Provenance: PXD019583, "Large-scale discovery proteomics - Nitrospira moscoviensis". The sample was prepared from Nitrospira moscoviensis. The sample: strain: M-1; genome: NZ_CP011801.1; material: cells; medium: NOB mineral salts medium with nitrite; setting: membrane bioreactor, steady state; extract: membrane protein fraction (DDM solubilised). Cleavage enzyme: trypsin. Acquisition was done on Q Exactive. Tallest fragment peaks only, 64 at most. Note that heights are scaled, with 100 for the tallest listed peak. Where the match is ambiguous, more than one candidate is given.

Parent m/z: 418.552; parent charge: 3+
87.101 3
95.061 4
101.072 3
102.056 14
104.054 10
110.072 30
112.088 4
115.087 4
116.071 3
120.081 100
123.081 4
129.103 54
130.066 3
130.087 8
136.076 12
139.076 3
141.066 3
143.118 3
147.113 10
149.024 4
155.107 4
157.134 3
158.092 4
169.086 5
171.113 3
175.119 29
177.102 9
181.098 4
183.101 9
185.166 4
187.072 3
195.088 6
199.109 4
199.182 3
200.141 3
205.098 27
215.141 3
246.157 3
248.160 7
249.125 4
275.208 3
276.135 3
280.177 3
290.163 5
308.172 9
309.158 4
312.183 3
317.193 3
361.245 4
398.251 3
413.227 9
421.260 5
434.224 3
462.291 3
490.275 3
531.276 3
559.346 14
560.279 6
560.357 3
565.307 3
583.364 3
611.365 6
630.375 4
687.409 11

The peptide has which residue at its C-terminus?
Arginine [R].

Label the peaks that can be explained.
imm. E = 102.056, imm. H = 110.072, imm. R-NH3 = 112.088, imm. F = 120.081, y1-NH3 = 158.092, y1 = 175.119, b2 = 195.088, a3 = 280.177, b3-H2O = 290.163, b3 = 308.172, y2 = 312.183, y3 = 413.227, b4 = 421.260, b5-H2O = 490.275, b6 = 565.307

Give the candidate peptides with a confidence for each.
1. HGLLSGEFTHR [confident, 99%]
Another precursor seems to contribute: FGAPTITK [z=2] - y1 = 147.113, b2 = 205.098, y2 = 248.160, b3 = 276.135, y3 = 361.245, y4 = 462.291, y5 = 559.346, y7 = 687.409